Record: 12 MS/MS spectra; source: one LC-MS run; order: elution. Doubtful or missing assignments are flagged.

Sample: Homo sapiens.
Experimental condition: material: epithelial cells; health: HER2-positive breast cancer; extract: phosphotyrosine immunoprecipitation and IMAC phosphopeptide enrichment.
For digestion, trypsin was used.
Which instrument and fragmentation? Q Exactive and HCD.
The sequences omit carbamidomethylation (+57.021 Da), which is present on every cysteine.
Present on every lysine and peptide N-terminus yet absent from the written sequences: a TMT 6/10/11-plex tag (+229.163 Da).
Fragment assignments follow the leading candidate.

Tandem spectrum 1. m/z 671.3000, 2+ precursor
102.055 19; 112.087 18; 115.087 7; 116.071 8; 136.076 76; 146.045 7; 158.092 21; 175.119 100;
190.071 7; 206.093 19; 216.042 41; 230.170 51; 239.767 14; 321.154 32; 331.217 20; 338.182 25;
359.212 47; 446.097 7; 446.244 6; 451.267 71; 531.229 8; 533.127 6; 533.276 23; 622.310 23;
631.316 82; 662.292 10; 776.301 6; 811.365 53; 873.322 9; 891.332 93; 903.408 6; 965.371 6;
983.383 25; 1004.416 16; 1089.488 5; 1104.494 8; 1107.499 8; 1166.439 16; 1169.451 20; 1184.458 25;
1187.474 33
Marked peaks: 175.119 y1 +R, 338.182 y2 +Y, 451.267 y3 +I, 983.383 y7, 359.212 b1 +E, 446.244 b2 +S, 533.276 b3 +S, 776.301 b4 +Y[+79.9663], 891.332 b5 +D, 1004.416 b6 +I, 158.092 y1-NH3, 321.154 y2-NH3, 965.371 y7-H2O, 873.322 b5-H2O, 331.217 a1, 622.310 precursor-H3PO4²⁺, 662.292 precursor-H2O²⁺, 446.097 int SY[+79.9663]D, 533.127 int SSY[+79.9663]D, 102.055 Imm-E, 112.087 Imm-R-NH3, 136.076 Imm-Y, 216.042 Imm-Y(ph), 230.170 whole tag
Peptide: ESSY[+79.9663]DIYR (confidence 99%)
Modifications: phosphorylation on Y4 | Formula: C53[13C]4H86N12[15N]O22P | Bonds covered: 7 of 7 | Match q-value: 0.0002

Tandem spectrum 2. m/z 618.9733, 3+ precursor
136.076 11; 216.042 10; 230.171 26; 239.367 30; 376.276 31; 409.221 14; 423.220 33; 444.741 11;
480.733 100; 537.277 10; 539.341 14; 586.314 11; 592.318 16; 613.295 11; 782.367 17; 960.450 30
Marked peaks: 376.276 y1 +K, 539.341 y2 +Y, 782.367 y3 +Y[+79.9663], 423.220 b5²⁺, 960.450 b6 +D, 480.733 b6²⁺, 537.277 b7²⁺ +I, 586.314 precursor-H3PO4³⁺, 613.295 precursor-NH3³⁺, 136.076 Imm-Y, 216.042 Imm-Y(ph), 230.171 whole tag
Peptide: RSENEDIY[+79.9663]YK (confidence 95%)
Modifications: phosphorylation on Y8 | Formula: C73[13C]8H126N17[15N]2O28P | Bonds covered: 5 of 9 | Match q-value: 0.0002

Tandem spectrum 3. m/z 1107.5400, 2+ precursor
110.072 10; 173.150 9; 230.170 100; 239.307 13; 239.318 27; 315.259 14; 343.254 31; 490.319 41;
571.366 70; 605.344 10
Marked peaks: 490.319 y3 +GGK, 605.344 y4 +D, 343.254 b1 +L, 571.366 b3 +LD, 315.259 a1, 110.072 Imm-H, 230.170 whole tag
Peptide: LLDIDETEY[+79.9663]HADGGK (confidence 85%); or LLDIDET[+79.9663]EYHADGGK (confidence 5%)
Modifications: phosphorylation on Y9 | Formula: C88[13C]8H151N20[15N]2O35P | Bonds covered: 4 of 14

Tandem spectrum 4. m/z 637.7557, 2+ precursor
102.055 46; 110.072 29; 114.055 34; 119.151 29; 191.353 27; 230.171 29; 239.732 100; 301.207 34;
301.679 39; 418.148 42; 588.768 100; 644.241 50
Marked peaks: 418.148 y2 +Y[+79.9663]R, 644.241 y4 +PE, 301.207 b1 +A, 588.768 precursor-H3PO4²⁺, 102.055 Imm-E, 230.171 whole tag
Peptide: AY[+79.9663]SPEY[+79.9663]R (confidence 60%); or AYS[+79.9663]PEY[+79.9663]R (confidence 35%)

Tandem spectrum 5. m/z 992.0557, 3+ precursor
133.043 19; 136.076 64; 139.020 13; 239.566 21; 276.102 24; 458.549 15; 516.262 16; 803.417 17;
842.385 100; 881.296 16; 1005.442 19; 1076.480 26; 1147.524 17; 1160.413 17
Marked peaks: 516.262 b4, 842.385 b8, 1005.442 b9 +Y, 1076.480 b10 +A, 1147.524 b11 +A, 276.102 int AM[+15.9949]G, 133.043 Imm-C(cam), 136.076 Imm-Y
Peptide: DGGGPGGDYAAM[+15.9949]GACPASEQGY[+79.9663]EEM[+15.9949]R (confidence 50%); or DGGGPGGDYAAM[+15.9949]GACPAS[+79.9663]EQGYEEM[+15.9949]R (confidence 10%)

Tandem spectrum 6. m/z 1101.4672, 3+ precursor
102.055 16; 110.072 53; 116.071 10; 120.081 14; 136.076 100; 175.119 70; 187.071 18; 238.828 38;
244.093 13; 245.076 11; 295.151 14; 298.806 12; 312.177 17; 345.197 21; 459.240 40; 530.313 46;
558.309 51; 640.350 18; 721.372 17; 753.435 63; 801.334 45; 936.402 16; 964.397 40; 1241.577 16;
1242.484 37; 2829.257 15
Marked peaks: 175.119 y1 +R, 312.177 y2 +H, 640.350 y5 +SQL, 753.435 y6 +L, 345.197 b1 +D, 459.240 b2 +N, 558.309 b3 +V, 801.334 b4 +Y[+79.9663], 964.397 b5 +Y, 1242.484 b7 +YD, 295.151 y2-NH3, 1241.577 y10-NH3, 530.313 a3, 936.402 a5, 187.071 int EG, 244.093 int DQ, 245.076 int DE, 102.055 Imm-E, 110.072 Imm-H, 120.081 Imm-F, 136.076 Imm-Y
Peptide: DNVY[+79.9663]YYDEEGGGEEDQDFDLSQLHR (confidence 50%); or DNVYY[+79.9663]YDEEGGGEEDQDFDLSQLHR (confidence 40%)

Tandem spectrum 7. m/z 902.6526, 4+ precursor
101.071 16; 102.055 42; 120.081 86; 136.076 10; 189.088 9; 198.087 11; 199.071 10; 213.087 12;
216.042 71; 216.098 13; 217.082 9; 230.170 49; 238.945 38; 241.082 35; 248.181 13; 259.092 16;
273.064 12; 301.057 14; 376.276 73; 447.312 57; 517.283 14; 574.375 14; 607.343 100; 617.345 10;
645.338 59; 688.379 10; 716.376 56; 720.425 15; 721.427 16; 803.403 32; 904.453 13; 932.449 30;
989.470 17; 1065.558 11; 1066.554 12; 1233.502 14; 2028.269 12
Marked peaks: 376.276 y1 +K, 447.312 y2 +A, 607.343 y3 +C, 720.425 y4 +L, 517.283 b3 +EGT, 645.338 b4 +Q, 716.376 b5 +A, 803.403 b6 +S, 932.449 b7 +E, 989.470 b8 +G, 617.345 a4, 688.379 a5, 904.453 a7, 189.088 int SE-CO, 198.087 int SQ-H2O, 199.071 int SE-H2O, 216.098 int SQ, 217.082 int SE, 241.082 int EE-H2O, 259.092 int EE, 273.064 int GY[+79.9663]-CO, 301.057 int GY[+79.9663], 101.071 Imm-Q, 102.055 Imm-E, 120.081 Imm-F, 136.076 Imm-Y, 216.042 Imm-Y(ph), 230.170 whole tag
Peptide: EGTQASEGY[+79.9663]FSQSQEEEFAQSEELCAK (confidence 50%); or EGTQASEGYFS[+79.9663]QSQEEEFAQSEELCAK (confidence 15%); or EGTQASEGYFSQS[+79.9663]QEEEFAQSEELCAK (confidence 10%); or EGTQASEGYFSQSQEEEFAQS[+79.9663]EELCAK (confidence 5%)

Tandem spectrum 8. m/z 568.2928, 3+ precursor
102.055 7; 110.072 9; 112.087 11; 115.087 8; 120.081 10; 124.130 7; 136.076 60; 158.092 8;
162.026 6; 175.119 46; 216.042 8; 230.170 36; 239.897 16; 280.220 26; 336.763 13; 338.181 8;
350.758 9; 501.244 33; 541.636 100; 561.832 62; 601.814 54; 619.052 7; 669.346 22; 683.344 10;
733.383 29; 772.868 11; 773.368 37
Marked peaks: 175.119 y1 +R, 338.181 y2 +Y, 501.244 y3 +Y, 350.758 b2²⁺ +KI, 601.814 b6²⁺, 683.344 b7²⁺ +Y, 158.092 y1-NH3, 112.087 Imm-R-NH3, 136.076 Imm-Y, 216.042 Imm-Y(ph), 230.170 whole tag
Peptide: KIY[+79.9663]SGDYYR (confidence 95%)
Modifications: phosphorylation on Y3 | Formula: C70[13C]8H118N15[15N]2O23P | Bonds covered: 4 of 8 | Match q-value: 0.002

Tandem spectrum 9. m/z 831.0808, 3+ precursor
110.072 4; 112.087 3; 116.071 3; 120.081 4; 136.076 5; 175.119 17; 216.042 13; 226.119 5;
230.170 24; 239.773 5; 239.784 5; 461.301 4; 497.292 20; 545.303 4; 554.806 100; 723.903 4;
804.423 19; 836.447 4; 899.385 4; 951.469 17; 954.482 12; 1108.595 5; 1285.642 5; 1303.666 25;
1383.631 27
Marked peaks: 175.119 y1 +R, 545.303 y4 +IQE, 1383.631 y10, 497.292 b5²⁺, 1108.595 b6 +D, 554.806 b6²⁺, 723.903 b9²⁺ +PQL, 226.119 int PQ, 112.087 Imm-R-NH3, 120.081 Imm-F, 136.076 Imm-Y, 216.042 Imm-Y(ph), 230.170 whole tag
Peptide: GSFKDDPQLY[+79.9663]QEIQER (confidence 90%)
Modifications: phosphorylation on Y10 | Formula: C101[13C]8H170N25[15N]2O37P | Bonds covered: 5 of 15 | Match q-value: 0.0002

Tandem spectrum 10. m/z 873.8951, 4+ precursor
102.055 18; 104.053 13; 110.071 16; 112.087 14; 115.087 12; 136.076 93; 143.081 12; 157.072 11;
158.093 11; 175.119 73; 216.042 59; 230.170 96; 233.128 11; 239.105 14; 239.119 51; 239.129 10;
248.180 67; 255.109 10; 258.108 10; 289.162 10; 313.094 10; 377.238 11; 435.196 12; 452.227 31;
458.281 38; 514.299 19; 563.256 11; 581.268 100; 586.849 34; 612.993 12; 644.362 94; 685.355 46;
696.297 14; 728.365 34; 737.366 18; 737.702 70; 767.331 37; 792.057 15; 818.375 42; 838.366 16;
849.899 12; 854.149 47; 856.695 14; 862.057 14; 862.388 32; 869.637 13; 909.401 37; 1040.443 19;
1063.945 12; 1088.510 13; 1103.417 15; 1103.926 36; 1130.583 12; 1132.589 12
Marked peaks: 175.119 y1 +R, 289.162 y2 +N, 452.227 y3 +Y, 581.268 y4 +E, 696.297 y5 +D, 767.331 y6 +A, 838.366 y7 +A, 909.401 y8 +A, 1040.443 y9 +M, 1103.417 y17²⁺, 458.281 b2 +LD, 586.849 b6²⁺, 644.362 b7²⁺ +D, 737.366 b14³⁺, 818.375 b15³⁺ +Y[+79.9663], 862.057 b16³⁺ +M, 158.093 y1-NH3, 435.196 y3-NH3, 563.256 y4-H2O, 869.637 precursor-NH3⁴⁺, 115.087 int AA-CO, 143.081 int AA, 258.108 int AAD, 102.055 Imm-E, 104.053 Imm-M, 112.087 Imm-R-NH3, 136.076 Imm-Y, 216.042 Imm-Y(ph), 230.170 whole tag, 862.388 b16³⁺ iso1, 1103.926 y17²⁺ iso1
Peptide: LDKELDDYREESEEY[+79.9663]MAAADEYNR (confidence 45%); or LDKELDDY[+79.9663]REESEEYMAAADEYNR (confidence 30%); or LDKELDDYREES[+79.9663]EEYMAAADEYNR (confidence 25%)

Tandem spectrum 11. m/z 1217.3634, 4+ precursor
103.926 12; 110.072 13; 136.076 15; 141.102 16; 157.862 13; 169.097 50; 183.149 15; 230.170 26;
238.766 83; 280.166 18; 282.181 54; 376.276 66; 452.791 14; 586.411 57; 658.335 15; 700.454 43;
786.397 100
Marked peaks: 376.276 y1 +K, 586.411 y3 +PI, 700.454 y4 +N, 658.335 b4, 786.397 b5 +Q, 141.102 int PA-CO, 169.097 int PA, 282.181 int LPA, 110.072 Imm-H, 136.076 Imm-Y, 230.170 whole tag
Peptide: NEANQPLCLPALLIYTEASDY[+79.9663]IPDDHQDYAEALINPIK (confidence 15%); or NEANQPLCLPALLIYTEASDYIPDDHQDY[+79.9663]AEALINPIK (confidence 15%); or NEANQPLCLPALLIY[+79.9663]TEASDYIPDDHQDYAEALINPIK (confidence 15%); or NEANQPLCLPALLIYTEAS[+79.9663]DYIPDDHQDYAEALINPIK (confidence 5%)

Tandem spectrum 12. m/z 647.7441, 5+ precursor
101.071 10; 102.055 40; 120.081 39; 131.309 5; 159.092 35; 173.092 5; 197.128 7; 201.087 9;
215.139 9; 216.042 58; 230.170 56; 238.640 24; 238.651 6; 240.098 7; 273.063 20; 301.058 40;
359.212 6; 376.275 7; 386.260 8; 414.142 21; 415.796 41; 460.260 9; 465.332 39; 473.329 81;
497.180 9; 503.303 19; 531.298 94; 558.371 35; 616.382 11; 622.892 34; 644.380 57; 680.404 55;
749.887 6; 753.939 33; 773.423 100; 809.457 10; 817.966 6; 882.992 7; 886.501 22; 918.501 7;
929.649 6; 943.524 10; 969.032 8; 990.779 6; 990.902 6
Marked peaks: 376.275 y1 +K, 473.329 y2 +P, 415.796 y3²⁺ +K, 929.649 y4 +V, 465.332 y4²⁺, 558.371 y5²⁺ +W, 622.892 y6²⁺ +E, 680.404 y7²⁺ +D, 753.939 y8²⁺ +F, 817.966 y9²⁺ +Q, 359.212 b1 +E, 460.260 b2 +T, 531.298 b3 +A, 644.380 b4 +I, 773.423 b5 +E, 886.501 b6 +L, 943.524 b7 +G, 809.457 y9-NH3²⁺, 503.303 a3, 616.382 a4, 173.092 int TA, 197.128 int LT-H2O, 201.087 int AE, 215.139 int LT, 273.063 int GY[+79.9663]-CO, 301.058 int GY[+79.9663], 414.142 int LGY[+79.9663], 101.071 Imm-Q, 102.055 Imm-E, 120.081 Imm-F, 159.092 Imm-W, 216.042 Imm-Y(ph), 230.170 whole tag
Peptide: ETAIELGY[+79.9663]LTAEQFDEWVKPK (confidence 90%); or ETAIELGYLT[+79.9663]AEQFDEWVKPK (confidence 10%)
Modifications: phosphorylation on Y8 | Formula: C138[13C]12H232N28[15N]3O45P | Bonds covered: 16 of 20 | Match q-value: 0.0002